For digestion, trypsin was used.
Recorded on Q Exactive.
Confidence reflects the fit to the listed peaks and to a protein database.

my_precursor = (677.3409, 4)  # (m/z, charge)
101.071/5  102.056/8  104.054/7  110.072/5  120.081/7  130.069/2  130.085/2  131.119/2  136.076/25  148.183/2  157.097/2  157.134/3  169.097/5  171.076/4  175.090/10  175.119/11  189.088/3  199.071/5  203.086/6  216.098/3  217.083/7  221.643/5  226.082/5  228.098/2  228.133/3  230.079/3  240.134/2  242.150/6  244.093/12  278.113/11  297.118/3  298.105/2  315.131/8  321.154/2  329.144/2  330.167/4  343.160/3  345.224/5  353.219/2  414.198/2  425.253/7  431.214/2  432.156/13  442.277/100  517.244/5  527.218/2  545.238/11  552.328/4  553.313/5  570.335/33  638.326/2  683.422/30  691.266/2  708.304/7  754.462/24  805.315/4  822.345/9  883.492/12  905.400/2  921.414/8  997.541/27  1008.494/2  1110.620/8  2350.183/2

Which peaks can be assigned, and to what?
{"y(1)": 175.119, "y(3)": 345.224, "y(4)": 442.277, "y(4)++": 221.643, "y(5)": 570.335, "y(6)": 683.422, "y(7)": 754.462, "y(8)": 883.492, "y(9)": 997.541, "y(10)": 1110.620, "b(2)": 203.086, "b(4)": 432.156, "b(5)": 545.238, "b(6)": 708.304, "b(7)": 822.345, "b(8)": 921.414, "y(4)-NH3": 425.253, "y(5)-NH3": 553.313, "b(7)-NH3": 805.315, "a(2)": 175.090, "a(5)": 517.244, "int(VG)": 157.097, "int(ST-H2O)": 171.076, "int(ST)": 189.088, "int(SE-H2O)": 199.071, "int(NE-CO)": 216.098, "int(SE)": 217.083, "int(NE-H2O)": 226.082, "int(IN)": 228.133, "int(ND)": 230.079, "int(LQ)": 242.150, "int(NE)": 244.093, "int(YN)": 278.113, "int(NEA-H2O)": 297.118, "int(NEA)": 315.131, "int(SEL)": 330.167, "int(NDI)": 343.160, "int(ANDI)": 414.198, "int(TSEL)": 431.214, "imm. Q": 101.071, "imm. E": 102.056, "imm. M": 104.054, "imm. Y": 136.076}

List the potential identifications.
MANDIYNVGSTTSELINEALQPGLR, probability 0.99

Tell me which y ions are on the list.
y1, y3, y4, y5, y6, y7, y8, y9 and y10.